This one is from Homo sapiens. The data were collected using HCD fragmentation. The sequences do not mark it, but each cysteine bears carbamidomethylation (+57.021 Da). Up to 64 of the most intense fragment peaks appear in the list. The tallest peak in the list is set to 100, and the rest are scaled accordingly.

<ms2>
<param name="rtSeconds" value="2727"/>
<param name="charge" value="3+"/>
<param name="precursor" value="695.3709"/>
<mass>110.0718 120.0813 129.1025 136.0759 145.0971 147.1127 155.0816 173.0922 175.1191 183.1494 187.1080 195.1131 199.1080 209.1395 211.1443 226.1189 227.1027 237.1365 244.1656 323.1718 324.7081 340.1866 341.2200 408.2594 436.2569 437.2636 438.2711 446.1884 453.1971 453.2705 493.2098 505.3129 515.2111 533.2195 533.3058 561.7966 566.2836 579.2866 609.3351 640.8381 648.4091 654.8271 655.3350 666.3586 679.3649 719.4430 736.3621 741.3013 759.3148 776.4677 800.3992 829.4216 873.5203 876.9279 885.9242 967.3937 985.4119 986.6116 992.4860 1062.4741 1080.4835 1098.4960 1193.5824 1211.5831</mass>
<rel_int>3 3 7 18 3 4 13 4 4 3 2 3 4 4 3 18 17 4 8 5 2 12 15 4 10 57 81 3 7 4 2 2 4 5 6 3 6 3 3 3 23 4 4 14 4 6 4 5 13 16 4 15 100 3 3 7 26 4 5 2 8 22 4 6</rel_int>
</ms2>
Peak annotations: 873.5203 = y9; 438.2711 = y4; 437.2636 = y9^2; 985.4119 = b10; 648.4091 = y6; 1098.4960 = b11; 226.1189 = PGA internal; 227.1027 = PE internal; 776.4677 = y8; 341.2200 = y3; 759.3148 = b8; 155.0816 = b2-H2O; 340.1866 = PEL internal; 436.2569 = PGAPL internal; 244.1656 = y2; 1080.4835 = b11-H2O; 129.1025 = y1-H2O; 967.3937 = b10-H2O; 453.1971 = PEPE internal; 533.3058 = PGAPLP internal; 566.2836 = PEPEL internal; 719.4430 = y7; 1211.5831 = b12; 741.3013 = b8-H2O; 323.1718 = PGAP internal; 533.2195 = b6; 453.2705 = PELL internal; 515.2111 = b6-H2O; 199.1080 = PE-CO internal; 147.1127 = y1; 173.0922 = b2; 679.3649 = PEPELL internal; 986.6116 = y10; 183.1494 = LP-CO internal; 145.0971 = a2; 211.1443 = LP internal; 446.1884 = b5; 195.1131 = PP internal; 324.7081 = y6^2
What it could be:
* ATGDTSPEPELLPGAPLPPPK, probability 99%
Modified residues: none; Theoretical neutral mass: 2083.0837 Da; Error: +3.4 ppm; Explained intensity: 82%; Protein match: Eukaryotic translation initiation factor 3 subunit G (EIF3G, O75821); Protein's organism: Homo sapiens; Measured neutral mass: 2083.091 Da; Residues whose order the peaks leave open: A1-T2, G3-T5, P7-E8, P9-E10, P16-L17